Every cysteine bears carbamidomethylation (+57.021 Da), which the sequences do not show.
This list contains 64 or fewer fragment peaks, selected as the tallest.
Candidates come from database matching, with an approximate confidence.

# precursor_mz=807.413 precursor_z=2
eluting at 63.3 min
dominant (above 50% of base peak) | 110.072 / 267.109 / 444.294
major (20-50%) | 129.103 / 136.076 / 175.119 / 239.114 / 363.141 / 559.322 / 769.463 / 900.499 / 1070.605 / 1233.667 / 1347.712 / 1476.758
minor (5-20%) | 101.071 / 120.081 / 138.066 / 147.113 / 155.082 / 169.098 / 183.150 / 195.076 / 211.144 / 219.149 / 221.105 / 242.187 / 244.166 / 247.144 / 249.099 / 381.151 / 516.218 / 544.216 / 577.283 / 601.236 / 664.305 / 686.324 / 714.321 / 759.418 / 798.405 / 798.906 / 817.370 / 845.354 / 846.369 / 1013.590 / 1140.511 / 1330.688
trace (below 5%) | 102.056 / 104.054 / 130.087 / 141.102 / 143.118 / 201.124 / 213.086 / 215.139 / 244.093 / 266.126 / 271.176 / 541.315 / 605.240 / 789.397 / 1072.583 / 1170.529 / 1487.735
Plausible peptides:
* HENYGLMPLN(+0.98)GVLR	almost certain
Calculated monoisotopic mass: 1612.8032 Da | Matched intensity: 76% | Bonds covered: 10 of 13 | Source protein: Flavin-containing monooxygenase 3 (FMO3, P31513) | Position in protein: 266-279 | Organism: Homo sapiens | Observed mass: 1612.811 Da
Ions assigned: 175.119 y(1), 444.294 y(4), 559.322 y(5), 769.463 y(7), 900.499 y(8), 1013.590 y(9), 1070.605 y(10), 1233.667 y(11), 1347.712 y(12), 1476.758 y(13), 267.109 b(2), 381.151 b(3), 544.216 b(4), 601.236 b(5), 714.321 b(6), 845.354 b(7), 1170.529 b(10), 271.176 y(2)-NH3, 1330.688 y(12)-NH3, 249.099 b(2)-H2O, 363.141 b(3)-H2O, 239.114 a(2), 516.218 a(4), 686.324 a(6), 817.370 a(7), 798.405 precursor-H2O²⁺, 183.150 internal-PL-CO, 211.144 internal-PL, 244.093 internal-EN, 102.056 immonium E, 104.054 immonium M, 110.072 immonium H, 136.076 immonium Y, 798.906 precursor-H2O²⁺ isotope

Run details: Organism(s): Homo sapiens. Experimental condition: material: liver tissue; method: LC-MS/MS, Q Exactive HF. Enzymatic digestion was performed using trypsin. MS/MS fragmentation: HCD.